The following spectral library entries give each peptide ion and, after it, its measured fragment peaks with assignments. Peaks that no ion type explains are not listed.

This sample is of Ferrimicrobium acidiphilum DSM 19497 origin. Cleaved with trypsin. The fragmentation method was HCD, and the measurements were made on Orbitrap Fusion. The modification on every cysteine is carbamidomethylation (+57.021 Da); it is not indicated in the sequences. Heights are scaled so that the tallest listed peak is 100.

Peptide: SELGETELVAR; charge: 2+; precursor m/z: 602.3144
171.112=3 (int LG)
175.118=3 (y(1))
189.087=20 (a(2))
217.082=53 (b(2))
246.155=8 (y(2))
300.156=6 (int ELG)
330.166=9 (b(3))
345.225=8 (y(3))
387.187=4 (b(4))
401.200=3 (int LGET)
458.308=10 (y(4))
485.271=7 (y(9)-18^2)
494.276=16 (y(9)^2)
587.352=13 (y(5))
688.399=44 (y(6))
817.443=23 (y(7))
856.451=7 (y(8)-18)
874.463=100 (y(8))
987.547=60 (y(9))
How sure: very strong